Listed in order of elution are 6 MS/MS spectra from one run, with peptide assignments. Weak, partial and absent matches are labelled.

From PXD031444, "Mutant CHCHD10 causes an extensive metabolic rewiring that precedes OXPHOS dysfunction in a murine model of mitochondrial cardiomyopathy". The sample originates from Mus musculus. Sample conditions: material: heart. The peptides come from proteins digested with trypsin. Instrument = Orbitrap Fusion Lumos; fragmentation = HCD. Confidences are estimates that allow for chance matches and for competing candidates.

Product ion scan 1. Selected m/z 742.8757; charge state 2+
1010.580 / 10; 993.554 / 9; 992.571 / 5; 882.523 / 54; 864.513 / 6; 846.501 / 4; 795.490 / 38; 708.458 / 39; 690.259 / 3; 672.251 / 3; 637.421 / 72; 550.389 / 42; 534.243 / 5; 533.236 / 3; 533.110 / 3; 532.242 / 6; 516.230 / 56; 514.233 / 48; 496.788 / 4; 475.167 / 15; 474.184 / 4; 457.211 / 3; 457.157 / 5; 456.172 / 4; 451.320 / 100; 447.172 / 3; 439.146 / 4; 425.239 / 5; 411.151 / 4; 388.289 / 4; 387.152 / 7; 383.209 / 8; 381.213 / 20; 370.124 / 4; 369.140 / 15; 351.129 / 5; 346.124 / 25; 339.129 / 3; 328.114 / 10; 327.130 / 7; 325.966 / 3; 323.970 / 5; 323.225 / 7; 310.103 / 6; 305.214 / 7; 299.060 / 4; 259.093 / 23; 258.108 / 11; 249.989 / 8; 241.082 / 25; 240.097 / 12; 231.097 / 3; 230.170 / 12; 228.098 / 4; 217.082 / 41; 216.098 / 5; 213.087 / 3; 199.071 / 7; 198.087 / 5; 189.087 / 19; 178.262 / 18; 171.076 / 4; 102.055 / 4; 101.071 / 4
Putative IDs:
1. SEEEQSSASVK[TMTpro] (secure)
Monoisotopic mass: 1483.7327 Da; Precursor mass error: +2.8 ppm; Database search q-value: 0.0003; Organism: Mus musculus; Residues whose order the peaks leave open: S1-E2
Labelled peaks:
1010.580 / 10 y(7)+; 993.554 / 9 y(7)-NH3+; 992.571 / 5 y(7)-H2O+; 882.523 / 54 y(6)+; 864.513 / 6 y(6)-H2O+; 846.501 / 4 unassigned; 795.490 / 38 y(5)+; 708.458 / 39 y(4)+; 690.259 / 3 b(6)+; 672.251 / 3 b(6)-H2O+; 637.421 / 72 y(3)+; 550.389 / 42 y(2)+; 534.243 / 5 unassigned; 533.236 / 3 unassigned; 533.110 / 3 unassigned; 532.242 / 6 unassigned; 516.230 / 56 unassigned; 514.233 / 48 unassigned; 496.788 / 4 y(7)-H2O++; 475.167 / 15 b(4)+; 474.184 / 4 int. EEQS; 457.211 / 3 unassigned; 457.157 / 5 b(4)-H2O+; 456.172 / 4 unassigned; 451.320 / 100 y(1)+; 447.172 / 3 a(4)+; 439.146 / 4 unassigned; 425.239 / 5 unassigned; 411.151 / 4 unassigned; 388.289 / 4 unassigned; 387.152 / 7 int. EEQ; 383.209 / 8 unassigned; 381.213 / 20 unassigned; 370.124 / 4 unassigned; 369.140 / 15 int. EEQ-H2O; 351.129 / 5 unassigned; 346.124 / 25 b(3)+; 339.129 / 3 unassigned; 328.114 / 10 b(3)-H2O+; 327.130 / 7 unassigned; 325.966 / 3 unassigned; 323.970 / 5 unassigned; 323.225 / 7 unassigned; 310.103 / 6 unassigned; 305.214 / 7 tag ion; 299.060 / 4 unassigned; 259.093 / 23 int. EE; 258.108 / 11 int. EQ; 249.989 / 8 unassigned; 241.082 / 25 int. EE-H2O; 240.097 / 12 int. EQ-H2O; 231.097 / 3 int. EE-CO; 230.170 / 12 unassigned; 228.098 / 4 unassigned; 217.082 / 41 b(2)+; 216.098 / 5 int. QS; 213.087 / 3 unassigned; 199.071 / 7 b(2)-H2O+; 198.087 / 5 int. QS-H2O; 189.087 / 19 a(2)+; 178.262 / 18 unassigned; 171.076 / 4 unassigned; 102.055 / 4 Imm-E; 101.071 / 4 Imm-Q

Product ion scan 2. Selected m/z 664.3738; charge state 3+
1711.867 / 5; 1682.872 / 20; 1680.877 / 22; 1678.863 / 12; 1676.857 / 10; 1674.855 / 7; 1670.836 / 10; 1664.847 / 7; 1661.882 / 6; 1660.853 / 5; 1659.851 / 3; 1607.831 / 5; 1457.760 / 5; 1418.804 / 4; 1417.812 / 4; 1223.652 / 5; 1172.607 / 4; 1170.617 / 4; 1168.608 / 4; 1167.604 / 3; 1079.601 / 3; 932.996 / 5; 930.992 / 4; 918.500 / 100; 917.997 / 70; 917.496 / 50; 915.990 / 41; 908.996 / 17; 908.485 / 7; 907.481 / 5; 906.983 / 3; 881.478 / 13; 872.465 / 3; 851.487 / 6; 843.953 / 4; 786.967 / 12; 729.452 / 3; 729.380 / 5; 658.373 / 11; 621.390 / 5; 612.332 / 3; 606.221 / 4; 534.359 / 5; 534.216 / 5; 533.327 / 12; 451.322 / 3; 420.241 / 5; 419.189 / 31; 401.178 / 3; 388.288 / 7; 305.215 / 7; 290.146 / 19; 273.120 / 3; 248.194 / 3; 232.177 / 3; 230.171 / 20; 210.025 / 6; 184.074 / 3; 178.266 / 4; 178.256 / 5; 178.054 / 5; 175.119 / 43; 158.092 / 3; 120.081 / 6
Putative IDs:
1. [TMTpro]-KTSFGSLK[TMTpro]DEDR (probable)
2. K[TMTpro]TSFGSLK[TMTpro]DEDR (outside chance)
These differ only in where the modification sits.
Monoisotopic mass: 1990.0980 Da; Precursor mass error: +0.8 ppm; Organism: Mus musculus; Residues whose order the peaks leave open: K1-T2, G5-S6, L7-K8
Labelled peaks, assuming the first:
1711.867 / 5 unassigned; 1682.872 / 20 unassigned; 1680.877 / 22 unassigned; 1678.863 / 12 unassigned; 1676.857 / 10 unassigned; 1674.855 / 7 unassigned; 1670.836 / 10 unassigned; 1664.847 / 7 unassigned; 1661.882 / 6 unassigned; 1660.853 / 5 unassigned; 1659.851 / 3 unassigned; 1607.831 / 5 unassigned; 1457.760 / 5 y(10)+; 1418.804 / 4 unassigned; 1417.812 / 4 unassigned; 1223.652 / 5 y(8)+; 1172.607 / 4 unassigned; 1170.617 / 4 unassigned; 1168.608 / 4 unassigned; 1167.604 / 3 unassigned; 1079.601 / 3 y(6)+; 932.996 / 5 unassigned; 930.992 / 4 unassigned; 918.500 / 100 unassigned; 917.997 / 70 unassigned; 917.496 / 50 unassigned; 915.990 / 41 unassigned; 908.996 / 17 b(11)++; 908.485 / 7 unassigned; 907.481 / 5 unassigned; 906.983 / 3 unassigned; 881.478 / 13 unassigned; 872.465 / 3 unassigned; 851.487 / 6 b(10)++; 843.953 / 4 unassigned; 786.967 / 12 b(9)++; 729.452 / 3 b(8)++; 729.380 / 5 y(10)++; 658.373 / 11 prec-H2O+++; 621.390 / 5 b(3)+; 612.332 / 3 y(8)++; 606.221 / 4 unassigned; 534.359 / 5 b(2)+; 534.216 / 5 y(4)+; 533.327 / 12 unassigned; 451.322 / 3 unassigned; 420.241 / 5 unassigned; 419.189 / 31 y(3)+; 401.178 / 3 y(3)-H2O+; 388.288 / 7 unassigned; 305.215 / 7 tag ion; 290.146 / 19 y(2)+; 273.120 / 3 y(2)-NH3+; 248.194 / 3 unassigned; 232.177 / 3 unassigned; 230.171 / 20 unassigned; 210.025 / 6 unassigned; 184.074 / 3 unassigned; 178.266 / 4 unassigned; 178.256 / 5 unassigned; 178.054 / 5 unassigned; 175.119 / 43 y(1)+; 158.092 / 3 y(1)-NH3+; 120.081 / 6 Imm-F

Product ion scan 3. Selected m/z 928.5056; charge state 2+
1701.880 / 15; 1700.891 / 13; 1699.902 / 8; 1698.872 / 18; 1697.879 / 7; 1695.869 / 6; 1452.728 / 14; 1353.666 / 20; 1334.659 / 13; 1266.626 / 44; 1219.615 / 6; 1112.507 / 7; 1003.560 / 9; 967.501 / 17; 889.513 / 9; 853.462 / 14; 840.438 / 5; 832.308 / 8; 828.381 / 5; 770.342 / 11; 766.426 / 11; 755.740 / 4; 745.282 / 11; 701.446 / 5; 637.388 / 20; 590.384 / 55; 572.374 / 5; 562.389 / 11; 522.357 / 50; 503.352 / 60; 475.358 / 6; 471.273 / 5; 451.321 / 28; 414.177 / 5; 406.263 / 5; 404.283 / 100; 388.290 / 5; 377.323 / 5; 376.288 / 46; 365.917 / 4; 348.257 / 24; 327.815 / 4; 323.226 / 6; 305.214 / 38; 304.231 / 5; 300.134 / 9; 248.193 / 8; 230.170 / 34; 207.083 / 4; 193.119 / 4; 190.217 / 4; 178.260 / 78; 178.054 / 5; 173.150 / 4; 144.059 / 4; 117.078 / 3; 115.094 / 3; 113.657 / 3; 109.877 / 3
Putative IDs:
1. [TMTpro]-VVSPW[Oxidation]NSEDAK[TMTpro] (uncertain)
2. [TMTpro]-VVSP[Oxidation]WNSEDAK[TMTpro] (outside chance)
These differ only in where the modification sits.
Labelled peaks, assuming the first:
1701.880 / 15 unassigned; 1700.891 / 13 unassigned; 1699.902 / 8 unassigned; 1698.872 / 18 unassigned; 1697.879 / 7 unassigned; 1695.869 / 6 unassigned; 1452.728 / 14 y(10)+; 1353.666 / 20 y(9)+; 1334.659 / 13 b(9)+; 1266.626 / 44 y(8)+; 1219.615 / 6 b(8)+; 1112.507 / 7 unassigned; 1003.560 / 9 b(6)+; 967.501 / 17 y(6)+; 889.513 / 9 b(5)+; 853.462 / 14 y(5)+; 840.438 / 5 unassigned; 832.308 / 8 unassigned; 828.381 / 5 unassigned; 770.342 / 11 unassigned; 766.426 / 11 y(4)+; 755.740 / 4 unassigned; 745.282 / 11 int. PW[Oxidation]NSED; 701.446 / 5 unassigned; 637.388 / 20 y(3)+; 590.384 / 55 b(3)+; 572.374 / 5 b(3)-H2O+; 562.389 / 11 a(3)+; 522.357 / 50 y(2)+; 503.352 / 60 b(2)+; 475.358 / 6 a(2)+; 471.273 / 5 unassigned; 451.321 / 28 y(1)+; 414.177 / 5 int. PW[Oxidation]N; 406.263 / 5 unassigned; 404.283 / 100 b(1)+; 388.290 / 5 unassigned; 377.323 / 5 unassigned; 376.288 / 46 a(1)+; 365.917 / 4 unassigned; 348.257 / 24 unassigned; 327.815 / 4 unassigned; 323.226 / 6 unassigned; 305.214 / 38 tag ion; 304.231 / 5 unassigned; 300.134 / 9 int. PW[Oxidation]; 248.193 / 8 unassigned; 230.170 / 34 unassigned; 207.083 / 4 unassigned; 193.119 / 4 unassigned; 190.217 / 4 unassigned; 178.260 / 78 unassigned; 178.054 / 5 unassigned; 173.150 / 4 unassigned; 144.059 / 4 unassigned; 117.078 / 3 unassigned; 115.094 / 3 unassigned; 113.657 / 3 unassigned; 109.877 / 3 unassigned

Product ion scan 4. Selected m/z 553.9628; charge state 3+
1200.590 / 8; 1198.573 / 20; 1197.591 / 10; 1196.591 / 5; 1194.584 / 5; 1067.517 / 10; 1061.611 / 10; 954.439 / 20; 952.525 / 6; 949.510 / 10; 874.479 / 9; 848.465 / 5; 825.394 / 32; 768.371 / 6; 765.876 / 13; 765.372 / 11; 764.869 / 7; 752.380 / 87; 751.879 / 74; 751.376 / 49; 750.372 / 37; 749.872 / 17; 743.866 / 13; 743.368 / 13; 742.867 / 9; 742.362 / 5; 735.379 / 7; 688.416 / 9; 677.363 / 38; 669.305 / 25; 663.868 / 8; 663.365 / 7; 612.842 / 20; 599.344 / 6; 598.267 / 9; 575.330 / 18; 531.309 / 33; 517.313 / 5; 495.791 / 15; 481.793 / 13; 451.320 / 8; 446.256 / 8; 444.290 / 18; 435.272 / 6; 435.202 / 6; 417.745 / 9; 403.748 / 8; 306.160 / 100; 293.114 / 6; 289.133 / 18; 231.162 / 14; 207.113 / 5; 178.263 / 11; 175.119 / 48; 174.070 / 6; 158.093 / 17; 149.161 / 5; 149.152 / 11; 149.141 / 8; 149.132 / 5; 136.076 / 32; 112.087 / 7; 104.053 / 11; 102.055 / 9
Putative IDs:
1. [TMTpro]-RMIEGVAYEMR with an M+1 precursor (secure)
Monoisotopic mass: 1657.8605 Da; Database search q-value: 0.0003; Organism: Mus musculus; Residues whose order the peaks leave open: none
Labelled peaks:
1200.590 / 8 unassigned; 1198.573 / 20 unassigned; 1197.591 / 10 unassigned; 1196.591 / 5 unassigned; 1194.584 / 5 unassigned; 1067.517 / 10 y(9)+; 1061.611 / 10 b(7)+; 954.439 / 20 y(8)+; 952.525 / 6 unassigned; 949.510 / 10 unassigned; 874.479 / 9 b(5)-NH3+; 848.465 / 5 unassigned; 825.394 / 32 y(7)+; 768.371 / 6 y(6)+; 765.876 / 13 unassigned; 765.372 / 11 unassigned; 764.869 / 7 unassigned; 752.380 / 87 unassigned; 751.879 / 74 unassigned; 751.376 / 49 unassigned; 750.372 / 37 unassigned; 749.872 / 17 unassigned; 743.866 / 13 unassigned; 743.368 / 13 unassigned; 742.867 / 9 unassigned; 742.362 / 5 unassigned; 735.379 / 7 unassigned; 688.416 / 9 b(3)-NH3+; 677.363 / 38 b(9)++; 669.305 / 25 y(5)+; 663.868 / 8 unassigned; 663.365 / 7 unassigned; 612.842 / 20 b(8)++; 599.344 / 6 unassigned; 598.267 / 9 y(4)+; 575.330 / 18 b(2)-NH3+; 531.309 / 33 b(7)++; 517.313 / 5 unassigned; 495.791 / 15 b(6)++; 481.793 / 13 unassigned; 451.320 / 8 unassigned; 446.256 / 8 b(5)++; 444.290 / 18 unassigned; 435.272 / 6 unassigned; 435.202 / 6 y(3)+; 417.745 / 9 b(4)++; 403.748 / 8 unassigned; 306.160 / 100 y(2)+; 293.114 / 6 int. YE; 289.133 / 18 y(2)-NH3+; 231.162 / 14 b(1)++; 207.113 / 5 unassigned; 178.263 / 11 unassigned; 175.119 / 48 y(1)+; 174.070 / 6 unassigned; 158.093 / 17 y(1)-NH3+; 149.161 / 5 unassigned; 149.152 / 11 unassigned; 149.141 / 8 unassigned; 149.132 / 5 unassigned; 136.076 / 32 Imm-Y; 112.087 / 7 Imm-R-NH3; 104.053 / 11 Imm-M; 102.055 / 9 Imm-E

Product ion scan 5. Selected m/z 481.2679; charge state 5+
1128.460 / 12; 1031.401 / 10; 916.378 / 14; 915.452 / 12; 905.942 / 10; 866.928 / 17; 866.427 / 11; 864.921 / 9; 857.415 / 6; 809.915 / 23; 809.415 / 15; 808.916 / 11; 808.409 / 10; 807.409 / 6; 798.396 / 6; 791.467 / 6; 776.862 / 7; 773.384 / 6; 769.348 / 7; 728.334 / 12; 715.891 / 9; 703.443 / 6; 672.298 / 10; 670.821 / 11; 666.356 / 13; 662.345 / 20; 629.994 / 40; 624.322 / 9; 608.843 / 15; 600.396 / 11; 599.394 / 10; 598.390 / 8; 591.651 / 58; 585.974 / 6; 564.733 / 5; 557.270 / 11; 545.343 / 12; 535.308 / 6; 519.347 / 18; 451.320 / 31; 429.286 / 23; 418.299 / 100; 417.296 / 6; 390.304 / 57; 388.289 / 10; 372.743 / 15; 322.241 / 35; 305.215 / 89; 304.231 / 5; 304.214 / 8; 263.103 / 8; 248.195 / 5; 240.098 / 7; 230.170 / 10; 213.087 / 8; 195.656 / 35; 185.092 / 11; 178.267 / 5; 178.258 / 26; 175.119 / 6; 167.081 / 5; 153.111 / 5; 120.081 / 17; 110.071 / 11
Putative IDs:
1. [TMTpro]-IPDGERVDFD[Dehydrated]DIHRK[TMTpro] (uncertain)
2. [TMTpro]-IPDGERVDFDD[Dehydrated]IHRK[TMTpro] (uncertain)
These differ only in where the modification sits.
Organism: Mus musculus
Labelled peaks, assuming the first:
1128.460 / 12 unassigned; 1031.401 / 10 unassigned; 916.378 / 14 unassigned; 915.452 / 12 unassigned; 905.942 / 10 unassigned; 866.928 / 17 unassigned; 866.427 / 11 unassigned; 864.921 / 9 unassigned; 857.415 / 6 unassigned; 809.915 / 23 unassigned; 809.415 / 15 unassigned; 808.916 / 11 unassigned; 808.409 / 10 unassigned; 807.409 / 6 unassigned; 798.396 / 6 unassigned; 791.467 / 6 unassigned; 776.862 / 7 unassigned; 773.384 / 6 b(11)++; 769.348 / 7 unassigned; 728.334 / 12 unassigned; 715.891 / 9 y(9)++; 703.443 / 6 unassigned; 672.298 / 10 unassigned; 670.821 / 11 unassigned; 666.356 / 13 y(8)++; 662.345 / 20 y(14)+++; 629.994 / 40 y(13)+++; 624.322 / 9 unassigned; 608.843 / 15 y(7)++; 600.396 / 11 unassigned; 599.394 / 10 unassigned; 598.390 / 8 unassigned; 591.651 / 58 y(12)+++; 585.974 / 6 unassigned; 564.733 / 5 unassigned; 557.270 / 11 unassigned; 545.343 / 12 unassigned; 535.308 / 6 y(6)++; 519.347 / 18 unassigned; 451.320 / 31 y(1)+; 429.286 / 23 y(4)++; 418.299 / 100 b(1)+; 417.296 / 6 unassigned; 390.304 / 57 a(1)+; 388.289 / 10 unassigned; 372.743 / 15 y(3)++; 322.241 / 35 unassigned; 305.215 / 89 tag ion; 304.231 / 5 unassigned; 304.214 / 8 y(2)++; 263.103 / 8 int. DF; 248.195 / 5 unassigned; 240.098 / 7 unassigned; 230.170 / 10 unassigned; 213.087 / 8 int. PD; 195.656 / 35 unassigned; 185.092 / 11 int. PD-CO; 178.267 / 5 unassigned; 178.258 / 26 unassigned; 175.119 / 6 unassigned; 167.081 / 5 unassigned; 153.111 / 5 unassigned; 120.081 / 17 Imm-F; 110.071 / 11 Imm-H

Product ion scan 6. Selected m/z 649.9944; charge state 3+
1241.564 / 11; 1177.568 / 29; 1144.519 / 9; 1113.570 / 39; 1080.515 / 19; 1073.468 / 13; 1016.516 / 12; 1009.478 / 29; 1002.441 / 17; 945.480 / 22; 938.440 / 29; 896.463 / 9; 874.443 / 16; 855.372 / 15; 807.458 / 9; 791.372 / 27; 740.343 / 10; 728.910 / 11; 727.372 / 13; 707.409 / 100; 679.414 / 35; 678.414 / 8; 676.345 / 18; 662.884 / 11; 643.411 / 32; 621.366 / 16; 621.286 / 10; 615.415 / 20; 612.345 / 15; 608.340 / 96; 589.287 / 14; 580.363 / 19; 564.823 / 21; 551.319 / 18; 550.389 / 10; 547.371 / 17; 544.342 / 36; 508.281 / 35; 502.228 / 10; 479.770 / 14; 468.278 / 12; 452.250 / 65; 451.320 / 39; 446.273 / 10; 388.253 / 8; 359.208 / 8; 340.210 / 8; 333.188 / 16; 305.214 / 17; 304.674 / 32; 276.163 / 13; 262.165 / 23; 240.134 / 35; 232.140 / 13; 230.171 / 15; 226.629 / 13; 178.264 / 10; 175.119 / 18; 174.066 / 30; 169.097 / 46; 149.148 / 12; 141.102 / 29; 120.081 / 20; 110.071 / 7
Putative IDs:
1. [TMTpro]-M[Oxidation]VGVPAAFDMM[Dioxidation]LTGR (uncertain)
2. [TMTpro]-M[Oxidation]VGVPAAFDM[Dioxidation]MLTGR (uncertain)
These differ only in where the modification sits.
Organism: Mus musculus
Labelled peaks, assuming the first:
1241.564 / 11 y(11)+; 1177.568 / 29 unassigned; 1144.519 / 9 y(10)+; 1113.570 / 39 unassigned; 1080.515 / 19 unassigned; 1073.468 / 13 y(9)+; 1016.516 / 12 unassigned; 1009.478 / 29 unassigned; 1002.441 / 17 y(8)+; 945.480 / 22 unassigned; 938.440 / 29 unassigned; 896.463 / 9 unassigned; 874.443 / 16 unassigned; 855.372 / 15 y(7)+; 807.458 / 9 unassigned; 791.372 / 27 unassigned; 740.343 / 10 y(6)+; 728.910 / 11 unassigned; 727.372 / 13 unassigned; 707.409 / 100 b(4)+; 679.414 / 35 a(4)+; 678.414 / 8 unassigned; 676.345 / 18 unassigned; 662.884 / 11 unassigned; 643.411 / 32 b(4)-CH4SO+; 621.366 / 16 unassigned; 621.286 / 10 y(11)++; 615.415 / 20 unassigned; 612.345 / 15 unassigned; 608.340 / 96 b(3)+; 589.287 / 14 unassigned; 580.363 / 19 unassigned; 564.823 / 21 unassigned; 551.319 / 18 b(2)+; 550.389 / 10 unassigned; 547.371 / 17 unassigned; 544.342 / 36 b(3)-CH4SO+; 508.281 / 35 unassigned; 502.228 / 10 int. PAAFD; 479.770 / 14 unassigned; 468.278 / 12 unassigned; 452.250 / 65 b(1)+; 451.320 / 39 unassigned; 446.273 / 10 y(4)+; 388.253 / 8 unassigned; 359.208 / 8 unassigned; 340.210 / 8 unassigned; 333.188 / 16 y(3)+; 305.214 / 17 tag ion; 304.674 / 32 unassigned; 276.163 / 13 unassigned; 262.165 / 23 unassigned; 240.134 / 35 int. PAA; 232.140 / 13 y(2)+; 230.171 / 15 unassigned; 226.629 / 13 unassigned; 178.264 / 10 unassigned; 175.119 / 18 y(1)+; 174.066 / 30 unassigned; 169.097 / 46 unassigned; 149.148 / 12 unassigned; 141.102 / 29 unassigned; 120.081 / 20 Imm-F; 110.071 / 7 unassigned